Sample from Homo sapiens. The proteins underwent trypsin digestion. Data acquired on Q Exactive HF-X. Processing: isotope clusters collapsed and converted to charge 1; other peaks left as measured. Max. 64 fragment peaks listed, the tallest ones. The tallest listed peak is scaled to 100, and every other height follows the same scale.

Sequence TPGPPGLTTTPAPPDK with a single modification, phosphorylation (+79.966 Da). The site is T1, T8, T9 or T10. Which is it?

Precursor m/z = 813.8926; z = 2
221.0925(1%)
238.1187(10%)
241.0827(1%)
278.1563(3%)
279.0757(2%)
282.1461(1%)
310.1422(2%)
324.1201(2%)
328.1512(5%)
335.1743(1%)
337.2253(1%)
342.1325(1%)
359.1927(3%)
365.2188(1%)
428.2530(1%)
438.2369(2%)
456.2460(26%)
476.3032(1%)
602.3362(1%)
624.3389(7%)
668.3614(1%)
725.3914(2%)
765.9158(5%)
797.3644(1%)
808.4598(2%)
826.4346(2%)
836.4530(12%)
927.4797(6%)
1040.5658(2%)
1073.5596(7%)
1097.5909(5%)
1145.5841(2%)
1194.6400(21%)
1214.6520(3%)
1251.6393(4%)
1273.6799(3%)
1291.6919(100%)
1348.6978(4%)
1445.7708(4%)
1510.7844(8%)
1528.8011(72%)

The answer is T1, corresponding to T[Phospho]PGPPGLTTTPAPPDK. y9 at 927.4797, y12 at 1194.6400 and y13 at 1291.6919 can be explained by T1 but not by T8. Agreement with y9 at 927.4797, y12 at 1194.6400 and y13 at 1291.6919 is found for T1 but not for T9. Evidence: y9 at 927.4797, y12 at 1194.6400 and y13 at 1291.6919. Fits T1. Does not fit T10.

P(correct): 99%
Assignments: b3-H3PO4 238.1187; b2 279.0757; internal-PPD 310.1422; b4-H3PO4 335.1743; y3 359.1927; internal-PPGL 365.2188; y4-H2O 438.2369; y4 456.2460; b7-H3PO4 602.3362; y6 624.3389; y7 725.3914; y8 826.4346; y9 927.4797; y10 1040.5658; b12-H3PO4 1073.5596; y11 1097.5909; y12 1194.6400; y13-H2O 1273.6799; y13 1291.6919; y15 1445.7708